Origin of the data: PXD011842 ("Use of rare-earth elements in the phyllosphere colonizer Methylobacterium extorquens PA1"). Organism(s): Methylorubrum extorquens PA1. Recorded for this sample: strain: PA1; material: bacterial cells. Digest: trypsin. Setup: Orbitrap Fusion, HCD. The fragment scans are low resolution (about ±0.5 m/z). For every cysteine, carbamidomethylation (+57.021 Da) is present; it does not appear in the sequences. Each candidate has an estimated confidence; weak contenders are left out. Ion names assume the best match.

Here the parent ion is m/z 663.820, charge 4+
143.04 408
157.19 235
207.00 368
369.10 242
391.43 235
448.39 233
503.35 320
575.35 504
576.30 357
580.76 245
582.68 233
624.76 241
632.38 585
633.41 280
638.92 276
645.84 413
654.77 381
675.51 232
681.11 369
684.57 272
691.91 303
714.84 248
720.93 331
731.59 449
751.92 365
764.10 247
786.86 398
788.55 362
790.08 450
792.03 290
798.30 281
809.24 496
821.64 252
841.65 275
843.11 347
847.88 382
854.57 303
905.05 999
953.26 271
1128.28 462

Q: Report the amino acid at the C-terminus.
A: Arginine, R.

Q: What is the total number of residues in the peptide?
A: Residues: 22.

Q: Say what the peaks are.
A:
| m/z | ion |
|---|---|
| 503.35 | y4 |
| 632.38 | y5 +E |
| 731.59 | y6 +V |
| 714.84 | y12 2+ |
| 580.76 | y14 3+ +M(+15.99)Y |
| 1128.28 | y18 2+ |
| 809.24 | y20 3+ +GL |
| 798.30 | b13 2+ |
| 847.88 | b14 2+ +V |
| 905.05 | b15 2+ +D |
| 157.19 | y1-H2O |
| 633.41 | y5 iso1 |

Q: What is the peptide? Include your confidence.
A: INGLDTHYM(+15.99)YRDVVDIVEACPR - 98%

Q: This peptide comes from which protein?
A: CoA ester lyase (mclA, P71503), residues 77 to 98.

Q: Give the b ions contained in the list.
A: b13, b14 and b15.